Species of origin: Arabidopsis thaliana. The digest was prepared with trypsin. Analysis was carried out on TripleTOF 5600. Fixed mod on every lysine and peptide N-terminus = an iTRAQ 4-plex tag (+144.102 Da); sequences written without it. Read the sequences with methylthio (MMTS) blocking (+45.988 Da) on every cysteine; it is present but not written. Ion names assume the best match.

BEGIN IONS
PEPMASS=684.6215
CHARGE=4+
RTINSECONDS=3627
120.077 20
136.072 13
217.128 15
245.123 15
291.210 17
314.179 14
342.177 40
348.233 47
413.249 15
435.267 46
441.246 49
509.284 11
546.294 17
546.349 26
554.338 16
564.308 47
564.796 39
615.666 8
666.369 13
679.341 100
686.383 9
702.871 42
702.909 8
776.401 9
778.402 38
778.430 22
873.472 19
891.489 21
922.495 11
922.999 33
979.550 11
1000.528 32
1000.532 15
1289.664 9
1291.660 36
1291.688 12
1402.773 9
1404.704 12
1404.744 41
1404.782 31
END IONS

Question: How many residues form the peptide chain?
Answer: Number of residues: 21.

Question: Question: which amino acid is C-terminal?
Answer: It is lysine (K).

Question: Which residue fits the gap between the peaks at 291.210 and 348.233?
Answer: That is a gap of 57.023, so it matches glycine (G) (residue mass 57.021).

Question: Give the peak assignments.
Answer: {"y1+ +K": 291.21, "y2+ +G": 348.23, "y3+ +S": 435.27, "y4+ +E": 564.31, "y5+ +D": 679.34, "y6+ +V": 778.40, "y7+ +I": 891.49, "y11++": 666.37, "b2+ +KE": 546.35, "b7+": 1000.53, "b8++ +Q": 564.80, "b9+ +Y": 1291.66, "b10+ +L": 1404.74, "b10++": 702.87, "b13++ +PPF": 873.47, "b14++ +V": 923.00, "b15++ +I": 979.55, "y4-H2O+": 546.29, "int(PPFV)": 441.25}

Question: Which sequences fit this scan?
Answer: KEPGANDQYLPPFVIVDESGK, almost certain

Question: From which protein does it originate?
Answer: 2,3-bisphosphoglycerate-independent phosphoglycerate mutase 1 (PGM1, O04499), residues 248 to 268.

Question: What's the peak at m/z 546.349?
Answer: The peak at m/z 546.349 is b2+: the first 2 residues (KE), charge 1+.